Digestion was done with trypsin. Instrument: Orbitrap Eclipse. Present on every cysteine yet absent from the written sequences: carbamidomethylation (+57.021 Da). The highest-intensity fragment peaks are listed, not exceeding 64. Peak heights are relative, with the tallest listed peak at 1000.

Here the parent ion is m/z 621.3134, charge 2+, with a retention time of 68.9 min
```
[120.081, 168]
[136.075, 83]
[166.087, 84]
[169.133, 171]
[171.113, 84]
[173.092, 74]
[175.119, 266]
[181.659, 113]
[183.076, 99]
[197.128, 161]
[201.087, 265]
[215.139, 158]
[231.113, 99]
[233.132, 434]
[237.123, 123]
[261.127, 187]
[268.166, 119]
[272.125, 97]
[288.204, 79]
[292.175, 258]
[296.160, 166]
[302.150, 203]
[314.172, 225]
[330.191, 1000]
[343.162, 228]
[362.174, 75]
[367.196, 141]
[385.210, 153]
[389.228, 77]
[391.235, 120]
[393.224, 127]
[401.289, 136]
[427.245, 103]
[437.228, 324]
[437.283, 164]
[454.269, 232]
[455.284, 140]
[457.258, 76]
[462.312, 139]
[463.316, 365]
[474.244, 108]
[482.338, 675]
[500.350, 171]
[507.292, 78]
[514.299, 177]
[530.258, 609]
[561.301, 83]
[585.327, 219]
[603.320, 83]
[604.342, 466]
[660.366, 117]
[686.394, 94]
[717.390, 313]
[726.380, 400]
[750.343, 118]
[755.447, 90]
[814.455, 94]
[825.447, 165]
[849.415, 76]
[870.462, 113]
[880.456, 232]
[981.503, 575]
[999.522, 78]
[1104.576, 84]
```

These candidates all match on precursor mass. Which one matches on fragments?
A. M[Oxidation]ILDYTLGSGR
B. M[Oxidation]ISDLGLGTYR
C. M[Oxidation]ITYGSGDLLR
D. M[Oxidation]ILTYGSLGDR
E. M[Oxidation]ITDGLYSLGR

C (M[Oxidation]ITYGSGDLLR).

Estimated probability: 99%
Interpreted peaks:
y1 175.12
y2 288.20
y3 401.29
y6 660.37
y7 717.39
y8 880.46
y9 981.50
b2 261.13
b3 362.17
b2-CH4SO 197.13
a2 233.13
immonium Y 136.08